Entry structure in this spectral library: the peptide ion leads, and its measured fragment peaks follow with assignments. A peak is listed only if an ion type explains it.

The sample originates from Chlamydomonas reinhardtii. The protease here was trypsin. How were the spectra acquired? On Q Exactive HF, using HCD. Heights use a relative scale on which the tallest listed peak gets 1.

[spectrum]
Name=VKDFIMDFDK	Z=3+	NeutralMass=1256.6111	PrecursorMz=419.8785
mz,INTENSITY,assignment
104.053,1.00,Imm-M
120.081,0.84,Imm-F
129.102,0.78,y1-18
130.086,0.25,y1-17
147.113,0.53,y1
219.080,0.05,int. MD-28
228.171,0.07,b2
235.108,0.39,int. DF-28
244.129,0.18,y2-18
245.112,0.05,y2-17
247.074,0.23,int. MD
262.140,0.61,y2
263.102,0.32,int. DF
325.187,0.06,b3-18
343.197,0.12,b3
378.129,0.06,int. DFD
391.197,0.12,y3-18
409.209,0.44,y3
462.273,0.05,a4
490.270,0.15,b4
504.281,0.07,int. KDFI
506.224,0.05,y4-18
509.166,0.06,int. MDFD
524.235,0.57,y4
575.354,0.05,a5
603.351,0.06,b5
655.275,0.39,y5
Reliability: 99%

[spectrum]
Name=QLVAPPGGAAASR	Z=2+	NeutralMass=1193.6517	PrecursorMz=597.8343
mz,INTENSITY,assignment
101.072,0.10,a1
175.119,0.32,y1
200.103,0.09,int. GAA
214.155,0.49,a2
224.139,0.26,b2-18
242.150,0.83,b2
323.210,0.10,b3-18
324.191,0.28,b3-17
341.218,0.25,b3
343.681,0.23,y8^2
392.208,0.54,y9^2
394.246,0.11,b4-18
686.360,0.24,y8
766.383,0.13,y9-17
783.411,1.00,y9
854.448,0.33,y10
953.522,0.24,y11
Reliability: 99%

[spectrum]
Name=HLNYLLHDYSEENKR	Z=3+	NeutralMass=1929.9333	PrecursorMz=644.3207
mz,INTENSITY,assignment
110.072,1.00,Imm-H
136.076,0.05,Imm-Y
158.092,0.06,y1-17
175.119,0.24,y1
223.155,0.28,a2
228.135,0.05,int. LN
250.118,0.04,int. NY-28
251.150,0.26,b2
253.093,0.10,int. HD
278.114,0.05,int. NY
347.182,0.05,b3-18
365.193,0.04,b3
391.196,0.12,int. LNY
417.256,0.04,y3
446.245,0.03,b7^2
503.759,0.10,b8^2
528.256,0.08,b4
589.264,0.10,y9^2
641.340,0.11,b5
675.345,0.05,y5
754.425,0.11,b6
762.373,0.13,y6
840.903,0.03,y13^2
841.400,0.04,y13^2 isotope
925.439,0.18,y7
1023.442,0.03,y8-17
1040.467,0.19,y8
1177.528,0.10,y9
Reliability: 99%

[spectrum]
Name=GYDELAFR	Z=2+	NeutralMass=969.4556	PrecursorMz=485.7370
mz,INTENSITY,assignment
102.055,0.01,Imm-E
112.087,0.01,Imm-R-17
120.081,0.04,Imm-F
136.076,0.68,Imm-Y
157.134,0.01,int. LA-28
158.092,0.06,y1-17
175.119,0.22,y1
185.128,0.01,int. LA
191.118,0.02,int. AF-28
193.097,1.00,a2
217.082,0.04,int. DE-28
219.113,0.02,int. AF
221.092,0.16,b2
245.077,0.12,int. DE
251.101,0.01,int. YD-28
279.097,0.04,int. YD
305.160,0.07,y2-17
322.187,0.08,y2
336.118,0.08,b3
376.198,0.04,y3-17
393.224,0.21,y3
429.199,0.02,int. DELA
489.282,0.02,y4-17
506.309,0.23,y4
617.339,0.04,y5-18
635.351,0.21,y5
750.377,0.47,y6
Reliability: 99%

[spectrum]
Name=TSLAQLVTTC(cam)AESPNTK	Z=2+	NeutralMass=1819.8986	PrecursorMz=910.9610
mz,INTENSITY,assignment
147.113,0.33,y1
284.161,0.71,b3-18
373.209,0.48,b4
459.257,1.00,y4
546.285,0.78,y5
906.399,0.44,y8
1108.483,0.83,y10
1207.552,0.57,y11
1320.637,0.47,y12
Reliability: 99%

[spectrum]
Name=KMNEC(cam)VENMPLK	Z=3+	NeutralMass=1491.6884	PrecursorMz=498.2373
mz,INTENSITY,assignment
102.055,0.25,Imm-E
104.053,0.17,Imm-M
129.102,0.52,y1-18
130.086,0.26,y1-17
133.043,0.34,Imm-C(cam)
147.113,0.48,y1
260.196,0.18,y2
339.239,0.07,y3-18
357.250,1.00,y3
374.187,0.12,b3
375.132,0.09,int. MNE
404.123,0.09,int. NEC(cam)
488.286,0.13,y4
503.227,0.19,b4
602.331,0.26,y5
645.250,0.06,b5-18
646.228,0.08,b5-17
663.255,0.28,b5
713.362,0.21,y6-18
731.376,0.48,y6
762.328,0.09,b6
830.432,0.14,y7
Reliability: 99%